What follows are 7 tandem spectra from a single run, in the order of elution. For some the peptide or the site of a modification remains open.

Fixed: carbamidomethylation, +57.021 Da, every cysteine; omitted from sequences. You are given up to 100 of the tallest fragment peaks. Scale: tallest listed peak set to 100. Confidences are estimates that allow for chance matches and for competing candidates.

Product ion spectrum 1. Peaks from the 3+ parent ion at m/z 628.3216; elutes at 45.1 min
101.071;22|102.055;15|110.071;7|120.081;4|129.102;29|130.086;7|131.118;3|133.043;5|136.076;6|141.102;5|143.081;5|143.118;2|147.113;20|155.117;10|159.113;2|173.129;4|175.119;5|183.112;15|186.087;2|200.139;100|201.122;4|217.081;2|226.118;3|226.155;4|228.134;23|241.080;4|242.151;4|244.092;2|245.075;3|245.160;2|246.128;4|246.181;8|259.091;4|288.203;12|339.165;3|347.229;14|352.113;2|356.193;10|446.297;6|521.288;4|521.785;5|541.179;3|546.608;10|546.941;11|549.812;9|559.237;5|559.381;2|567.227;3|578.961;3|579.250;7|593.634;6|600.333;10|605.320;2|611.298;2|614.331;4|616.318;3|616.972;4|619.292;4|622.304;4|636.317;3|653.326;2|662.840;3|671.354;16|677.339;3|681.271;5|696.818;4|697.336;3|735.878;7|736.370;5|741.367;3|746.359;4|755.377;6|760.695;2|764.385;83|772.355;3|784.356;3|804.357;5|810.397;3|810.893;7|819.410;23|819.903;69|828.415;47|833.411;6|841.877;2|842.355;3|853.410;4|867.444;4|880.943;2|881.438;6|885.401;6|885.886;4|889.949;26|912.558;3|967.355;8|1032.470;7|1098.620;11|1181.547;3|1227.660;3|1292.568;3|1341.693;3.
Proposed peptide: NLQGENEGED(-18.01)KGAIVTVK
Confidence: low, 50%
Close rivals: NLQGENEGE(-18.01)DKGAIVTVK, very low, 35%
The doubt is over which residue is modified.
Peak annotations (first sequence): y1 (147.11) | y2 (246.18) | y3 (347.23) | y4 (446.30) | y5 (559.38) | y9 (912.56) | y11 (1098.62) | y11(2+) (549.81) | y12 (1227.66) | y12(2+) (614.33) | y13 (1341.69) | y13(2+) (671.35) | y14(2+) (735.88) | y15(2+) (764.39) | y16(2+) (828.42) | b2 (228.13) | b3 (356.19) | b8 (842.36) | y1-H2O (129.10) | y1-NH3 (130.09) | y13-NH3(2+) (662.84) | y15-H2O(2+) (755.38) | y16-H2O(2+) (819.41) | y16-NH3(2+) (819.90) | b3-NH3 (339.17) | a2 (200.14) | internal-VT-CO (173.13) | internal-VT-H2O (183.11) | internal-QG (186.09) | internal-VT (201.12) | internal-D(-18.01)K (226.12) | internal-LQ (242.15) | internal-EN (244.09) | imm(Q) (101.07) | imm(E) (102.06)

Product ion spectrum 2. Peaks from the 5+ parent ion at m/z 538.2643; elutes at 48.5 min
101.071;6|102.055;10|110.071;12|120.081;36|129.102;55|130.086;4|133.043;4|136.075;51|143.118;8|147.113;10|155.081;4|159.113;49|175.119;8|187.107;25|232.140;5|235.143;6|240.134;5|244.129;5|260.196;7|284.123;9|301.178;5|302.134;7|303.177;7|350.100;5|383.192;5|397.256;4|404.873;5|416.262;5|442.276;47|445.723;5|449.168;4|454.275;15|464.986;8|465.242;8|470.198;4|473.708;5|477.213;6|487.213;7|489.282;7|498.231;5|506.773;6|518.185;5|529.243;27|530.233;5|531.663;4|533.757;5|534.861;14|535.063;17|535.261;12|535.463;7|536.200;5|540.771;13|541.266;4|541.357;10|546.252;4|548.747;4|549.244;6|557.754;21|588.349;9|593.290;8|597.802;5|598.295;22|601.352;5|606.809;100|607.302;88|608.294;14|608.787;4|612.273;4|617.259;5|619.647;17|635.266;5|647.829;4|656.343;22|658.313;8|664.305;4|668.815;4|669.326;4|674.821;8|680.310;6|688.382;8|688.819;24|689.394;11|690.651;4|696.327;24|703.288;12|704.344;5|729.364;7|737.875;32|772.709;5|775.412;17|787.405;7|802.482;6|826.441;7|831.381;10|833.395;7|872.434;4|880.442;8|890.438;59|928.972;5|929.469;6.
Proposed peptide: KDQN(+0.98)SEKPGEVYVPRDENFGHLK
Confidence: medium, 80%
Close rivals: KDQ(+0.98)NSEKPGEVYVPRDENFGHLK, very low, 15%
The doubt is over which residue is modified.
Peak annotations (first sequence): y1 (147.11) | y2 (260.20) | y3 (397.26) | y4 (454.28) | y5(2+) (301.18) | y10(2+) (606.81) | y10(3+) (404.87) | y11(2+) (656.34) | y12(2+) (737.88) | y13(2+) (787.41) | y15(2+) (880.44) | y16(2+) (928.97) | y16(3+) (619.65) | y20(3+) (772.71) | b2 (244.13) | b4 (487.21) | b6 (703.29) | b7 (831.38) | b10(2+) (557.75) | b12(2+) (688.82) | b17(3+) (658.31) | b18(3+) (696.33) | y1-H2O (129.10) | y1-NH3 (130.09) | y10-H2O(2+) (597.80) | y11-NH3(2+) (647.83) | y12-NH3(2+) (729.36) | b10-H2O(2+) (548.75) | b10-NH3(2+) (549.24) | b12-NH3(2+) (680.31) | p-NH3(5+) (534.86) | internal-PG (155.08) | internal-PGE (284.12) | internal-PGEV (383.19) | internal-PRDE (498.23) | internal-PGEVY (546.25) | internal-PRDEN (612.27) | imm(Q) (101.07) | imm(E) (102.06) | imm(H) (110.07) | imm(F) (120.08) | imm(Y) (136.08) | p-NH3(5+)+i (535.06) | p-NH3(5+)+2i (535.26) | p-NH3(5+)+3i (535.46) | y16(2+)+i (929.47)

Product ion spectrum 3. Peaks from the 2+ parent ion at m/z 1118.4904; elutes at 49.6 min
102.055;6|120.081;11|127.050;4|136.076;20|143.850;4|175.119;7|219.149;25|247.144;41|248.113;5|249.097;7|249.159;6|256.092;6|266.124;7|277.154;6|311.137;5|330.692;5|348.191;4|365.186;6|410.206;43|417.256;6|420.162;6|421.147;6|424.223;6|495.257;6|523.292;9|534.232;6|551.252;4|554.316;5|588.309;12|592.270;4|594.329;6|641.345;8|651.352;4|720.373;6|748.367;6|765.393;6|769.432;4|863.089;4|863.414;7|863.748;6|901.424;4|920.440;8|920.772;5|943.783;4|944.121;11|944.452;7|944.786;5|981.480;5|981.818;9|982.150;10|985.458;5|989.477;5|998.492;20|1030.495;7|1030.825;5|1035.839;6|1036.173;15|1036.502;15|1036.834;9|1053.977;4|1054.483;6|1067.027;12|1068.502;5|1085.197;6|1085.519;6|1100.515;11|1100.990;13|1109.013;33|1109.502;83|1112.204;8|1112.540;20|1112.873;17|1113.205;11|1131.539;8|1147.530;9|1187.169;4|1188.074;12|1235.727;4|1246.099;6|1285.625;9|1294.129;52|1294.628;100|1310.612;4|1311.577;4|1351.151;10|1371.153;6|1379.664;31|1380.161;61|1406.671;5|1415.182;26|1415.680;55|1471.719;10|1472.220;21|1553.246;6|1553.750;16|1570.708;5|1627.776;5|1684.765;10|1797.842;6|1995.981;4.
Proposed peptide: QHGN(+0.98)IGGPYYGTNTADTGTGPR with an M+1 precursor
Confidence: medium, 80%
Close rivals: none close
Peak annotations: y1 (175.12) | y6 (588.31) | y10 (989.48) | y12 (1147.53) | y13 (1310.61) | y15 (1570.71) | y17 (1684.77) | y18 (1797.84) | y20(2+) (985.46) | y21(2+) (1053.98) | b2 (266.12) | b5 (551.25) | b2-H2O (248.11) | b2-NH3 (249.10) | b4-H2O (420.16) | b4-NH3 (421.15) | b5-NH3 (534.23) | p-H2O(2+) (1109.01) | p-NH3(2+) (1109.50) | imm(Y) (136.08) | y21(2+)+i (1054.48)

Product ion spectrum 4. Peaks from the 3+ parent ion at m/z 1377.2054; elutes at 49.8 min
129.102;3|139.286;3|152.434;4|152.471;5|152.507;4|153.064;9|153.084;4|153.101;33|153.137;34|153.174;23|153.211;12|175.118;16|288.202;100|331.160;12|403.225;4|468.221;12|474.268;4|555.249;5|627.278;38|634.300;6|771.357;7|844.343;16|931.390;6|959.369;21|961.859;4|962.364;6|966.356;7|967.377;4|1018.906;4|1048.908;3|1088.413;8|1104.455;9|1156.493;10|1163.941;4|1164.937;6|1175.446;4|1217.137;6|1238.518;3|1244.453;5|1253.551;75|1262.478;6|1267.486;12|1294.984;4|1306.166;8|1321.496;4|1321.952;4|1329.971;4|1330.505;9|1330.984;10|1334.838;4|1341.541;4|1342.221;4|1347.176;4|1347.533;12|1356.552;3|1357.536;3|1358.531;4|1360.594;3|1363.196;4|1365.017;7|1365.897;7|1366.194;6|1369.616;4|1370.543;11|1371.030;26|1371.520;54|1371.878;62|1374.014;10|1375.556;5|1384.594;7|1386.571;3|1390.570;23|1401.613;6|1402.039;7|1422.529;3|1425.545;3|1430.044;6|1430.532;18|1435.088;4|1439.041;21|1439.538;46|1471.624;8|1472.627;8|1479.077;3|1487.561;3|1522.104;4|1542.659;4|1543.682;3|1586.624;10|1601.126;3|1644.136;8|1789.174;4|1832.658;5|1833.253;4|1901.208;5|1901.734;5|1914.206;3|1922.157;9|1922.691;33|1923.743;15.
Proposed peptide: KSDHSSSDDESSKPCCDLCMCTASMPPQCHCADIR
Confidence: high, 99%
Close rivals: none close
Modified residues: only the fixed ones | Elemental formula: C158H253N51O63S8 | Monoisotopic mass: 4128.5927 Da | Intensity explained: 55% | Order not shown by the fragments: K1-D3, S6-D8, P14-D17, L18-M20, C21-T22, P27-Q28
Peak annotations: y1 (175.12) | y2 (288.20) | y3 (403.23) | y4 (474.27) | y5 (634.30) | y6 (771.36) | y7 (931.39) | y9 (1156.49) | y10 (1253.55) | y10(2+) (627.28) | y11 (1384.59) | y12 (1471.62) | y13 (1542.66) | y18(2+) (1104.46) | b3 (331.16) | b4 (468.22) | b5 (555.25) | b8 (844.34) | b9 (959.37) | b10 (1088.41) | b11 (1175.45) | b12 (1262.48) | b13 (1390.57) | b17 (1922.69) | b17(2+) (961.86) | b20(2+) (1163.94) | b25(2+) (1439.04) | b26(2+) (1487.56) | y23-H2O(2+) (1425.55) | b12-H2O (1244.45) | b23-NH3(2+) (1321.50) | b25-H2O(2+) (1430.04) | b25-NH3(2+) (1430.53) | p-NH3(3+) (1371.52) | b17(2+)+i (962.36) | b25(2+)+i (1439.54) | y12+i (1472.63)

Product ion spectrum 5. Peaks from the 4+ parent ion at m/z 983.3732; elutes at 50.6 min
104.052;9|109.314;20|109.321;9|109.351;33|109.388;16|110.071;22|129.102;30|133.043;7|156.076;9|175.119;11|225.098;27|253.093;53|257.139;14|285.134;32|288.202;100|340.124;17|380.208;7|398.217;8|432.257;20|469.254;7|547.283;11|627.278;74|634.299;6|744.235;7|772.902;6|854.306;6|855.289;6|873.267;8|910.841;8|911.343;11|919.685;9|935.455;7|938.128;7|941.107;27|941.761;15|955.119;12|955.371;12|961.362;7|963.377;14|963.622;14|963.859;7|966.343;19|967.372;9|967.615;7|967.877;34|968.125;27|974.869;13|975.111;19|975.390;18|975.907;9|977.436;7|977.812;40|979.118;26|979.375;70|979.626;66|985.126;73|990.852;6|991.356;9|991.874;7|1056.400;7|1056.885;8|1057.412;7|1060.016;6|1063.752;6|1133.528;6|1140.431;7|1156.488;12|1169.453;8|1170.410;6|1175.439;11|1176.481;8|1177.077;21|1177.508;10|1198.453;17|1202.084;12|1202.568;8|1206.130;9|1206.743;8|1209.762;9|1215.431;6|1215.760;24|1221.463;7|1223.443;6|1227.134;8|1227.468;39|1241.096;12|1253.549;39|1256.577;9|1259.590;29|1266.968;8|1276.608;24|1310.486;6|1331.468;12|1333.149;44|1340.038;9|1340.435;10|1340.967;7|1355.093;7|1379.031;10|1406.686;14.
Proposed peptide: DHSSSDDESSKPCCDLCMCTASM(+15.99)PPQCHCADIR
Confidence: low, 45%
Close rivals: DHSSSDDESSKPCCDLCM(+15.99)CTASMPPQCHCADIR, low, 45%
The doubt is over which residue is modified.
Peak annotations (first sequence): y1 (175.12) | y2 (288.20) | y5 (634.30) | y9 (1156.49) | y10 (1253.55) | y10(2+) (627.28) | y16(2+) (975.91) | b2 (253.09) | b3 (340.12) | b7 (744.24) | b11 (1175.44) | b15(2+) (854.31) | b16(2+) (910.84) | b17(2+) (990.85) | y16-NH3(2+) (967.37) | b8-H2O (855.29) | a2 (225.10) | p-NH3(4+) (979.12) | imm(M) (104.05) | imm(H) (110.07) | imm(C(cam)) (133.04) | b16(2+)+i (911.34) | p-NH3(4+)+i (979.38) | p-NH3(4+)+2i (979.63) | b17(2+)+i (991.36)

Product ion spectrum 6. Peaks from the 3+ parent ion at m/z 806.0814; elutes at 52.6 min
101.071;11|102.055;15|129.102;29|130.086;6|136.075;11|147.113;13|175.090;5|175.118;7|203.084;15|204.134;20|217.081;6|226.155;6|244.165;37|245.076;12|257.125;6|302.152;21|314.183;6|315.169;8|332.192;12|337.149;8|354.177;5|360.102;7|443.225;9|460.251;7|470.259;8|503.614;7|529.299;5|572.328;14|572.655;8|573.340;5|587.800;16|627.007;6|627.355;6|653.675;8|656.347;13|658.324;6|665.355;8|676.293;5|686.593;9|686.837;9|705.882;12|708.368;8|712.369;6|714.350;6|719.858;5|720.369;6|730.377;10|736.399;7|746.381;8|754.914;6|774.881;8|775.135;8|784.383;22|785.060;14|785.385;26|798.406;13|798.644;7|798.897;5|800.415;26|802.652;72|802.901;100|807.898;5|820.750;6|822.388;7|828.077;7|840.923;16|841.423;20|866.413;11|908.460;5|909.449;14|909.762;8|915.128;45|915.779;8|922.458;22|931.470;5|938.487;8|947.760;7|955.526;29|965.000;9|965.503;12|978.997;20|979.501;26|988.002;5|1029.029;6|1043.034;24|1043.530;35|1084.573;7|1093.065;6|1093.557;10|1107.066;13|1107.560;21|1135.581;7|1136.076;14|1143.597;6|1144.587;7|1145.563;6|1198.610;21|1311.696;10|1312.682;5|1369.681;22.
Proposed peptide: N(-17.03)ALRRPSYTNGPQEIYIQQGK
Confidence: very low, 15%
Close rivals: NALRRPSYTN(-17.03)GPQEIYIQQGK, very low, 15%; NALRRPSYTNGPQ(-17.03)EIYIQQGK, very low, 5%
The doubt is over which residue is modified.
Peak annotations (first sequence): y1 (147.11) | y2 (204.13) | y3 (332.19) | y4 (460.25) | y5 (573.34) | y6 (736.40) | y18(3+) (712.37) | b13(2+) (719.86) | b14(2+) (784.38) | b15(2+) (840.92) | b16(2+) (922.46) | b17(2+) (979.00) | b18(2+) (1043.03) | b19(2+) (1107.07) | y1-H2O (129.10) | y1-NH3 (130.09) | y3-H2O (314.18) | y3-NH3 (315.17) | y4-NH3 (443.23) | p-NH3(3+) (800.42) | imm(Q) (101.07) | imm(E) (102.06) | imm(Y) (136.08) | b15(2+)+i (841.42) | b17(2+)+i (979.50) | b18(2+)+i (1043.53) | b19(2+)+i (1107.56)

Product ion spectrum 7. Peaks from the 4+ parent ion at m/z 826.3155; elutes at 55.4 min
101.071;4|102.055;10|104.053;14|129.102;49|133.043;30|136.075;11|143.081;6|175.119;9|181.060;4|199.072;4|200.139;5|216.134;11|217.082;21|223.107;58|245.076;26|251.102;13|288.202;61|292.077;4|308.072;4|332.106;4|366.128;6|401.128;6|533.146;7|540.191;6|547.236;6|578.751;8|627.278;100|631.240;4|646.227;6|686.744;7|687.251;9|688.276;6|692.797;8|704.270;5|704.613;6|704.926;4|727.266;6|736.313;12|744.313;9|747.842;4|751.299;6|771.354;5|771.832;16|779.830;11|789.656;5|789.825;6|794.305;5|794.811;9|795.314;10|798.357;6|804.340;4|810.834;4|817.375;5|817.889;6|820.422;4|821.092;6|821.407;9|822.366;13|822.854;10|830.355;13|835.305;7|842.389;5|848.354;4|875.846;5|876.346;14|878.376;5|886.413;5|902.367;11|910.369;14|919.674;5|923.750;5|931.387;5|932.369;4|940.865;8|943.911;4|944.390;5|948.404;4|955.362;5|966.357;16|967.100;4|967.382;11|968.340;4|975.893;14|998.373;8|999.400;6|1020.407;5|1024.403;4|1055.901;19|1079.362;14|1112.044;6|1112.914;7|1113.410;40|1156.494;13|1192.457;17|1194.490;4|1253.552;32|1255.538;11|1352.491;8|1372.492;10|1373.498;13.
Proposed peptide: DESSKPCCDLCM(+15.99)CTASMPPQCHCADIR
Confidence: low, 50%
Close rivals: DESSKPCCDLCMCTASM(+15.99)PPQCHCADIR, low, 50%
The doubt is over which residue is modified.
Peak annotations (first sequence): y1 (175.12) | y2 (288.20) | y6 (771.35) | y7 (931.39) | y9 (1156.49) | y9(2+) (578.75) | y10 (1253.55) | y10(2+) (627.28) | y11(2+) (692.80) | y12(2+) (736.31) | y13(2+) (771.83) | y15(2+) (902.37) | y16(2+) (975.89) | y17(2+) (1055.90) | y17(3+) (704.27) | b2 (245.08) | b3 (332.11) | b5 (547.24) | b9(2+) (540.19) | b10 (1192.46) | b11 (1352.49) | y16-NH3(2+) (967.38) | b4-H2O (401.13) | b19-H2O(2+) (1113.41) | a2 (217.08) | internal-SK (216.13) | internal-CM(+15.99) (308.07) | internal-PCCD (533.15) | internal-PCCDL (646.23) | imm(Q) (101.07) | imm(E) (102.06) | imm(M) (104.05) | imm(C(cam)) (133.04)

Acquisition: Bead-beating lysis in 5% SDS, S-Trap digestion with trypsin, 1 µg peptides on 75 cm PepMap C18 nanoLC, 140 min gradient, Orbitrap Exploris 480 DDA top-15. Sample conditions: material: tempeh; extract: SDS lysate, S-Trap tryptic peptides. Protease used: trypsin. Acquired on Orbitrap Exploris 480 with HCD.